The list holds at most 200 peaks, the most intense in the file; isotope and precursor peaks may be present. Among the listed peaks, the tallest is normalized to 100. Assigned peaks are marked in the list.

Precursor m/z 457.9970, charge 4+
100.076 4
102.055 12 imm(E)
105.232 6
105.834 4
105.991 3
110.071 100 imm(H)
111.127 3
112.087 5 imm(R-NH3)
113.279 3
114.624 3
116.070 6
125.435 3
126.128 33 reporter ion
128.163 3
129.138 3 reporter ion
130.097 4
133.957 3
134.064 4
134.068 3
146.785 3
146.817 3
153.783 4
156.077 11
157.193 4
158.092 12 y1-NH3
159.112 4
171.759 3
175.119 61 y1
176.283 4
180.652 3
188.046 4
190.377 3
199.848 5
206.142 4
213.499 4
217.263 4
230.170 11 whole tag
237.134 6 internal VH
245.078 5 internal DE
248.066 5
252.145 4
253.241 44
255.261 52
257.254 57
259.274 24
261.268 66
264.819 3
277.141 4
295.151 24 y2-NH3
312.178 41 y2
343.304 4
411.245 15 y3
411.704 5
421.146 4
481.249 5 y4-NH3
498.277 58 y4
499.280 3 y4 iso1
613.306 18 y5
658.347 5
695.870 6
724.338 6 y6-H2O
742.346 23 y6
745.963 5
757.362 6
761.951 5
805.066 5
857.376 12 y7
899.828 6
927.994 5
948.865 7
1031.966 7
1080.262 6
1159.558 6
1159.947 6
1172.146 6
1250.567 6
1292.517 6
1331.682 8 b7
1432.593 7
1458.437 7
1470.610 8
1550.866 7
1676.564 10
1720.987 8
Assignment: [TMT6plex]-K[TMT6plex]RNDDEDSVHR
Est. probability: 0.99
Other contenders: none
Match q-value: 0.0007
Precursor neutral mass: 1827.959 Da
Order taken from the database: K1-D4

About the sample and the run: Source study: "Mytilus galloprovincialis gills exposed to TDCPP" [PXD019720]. Sample species: Mytilus galloprovincialis. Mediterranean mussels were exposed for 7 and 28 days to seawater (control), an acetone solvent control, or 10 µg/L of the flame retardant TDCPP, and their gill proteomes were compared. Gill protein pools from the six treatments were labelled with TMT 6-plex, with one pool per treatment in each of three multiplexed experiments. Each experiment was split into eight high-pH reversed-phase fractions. The proteins were cleaved with trypsin. The peptides were measured on LTQ Orbitrap Elite.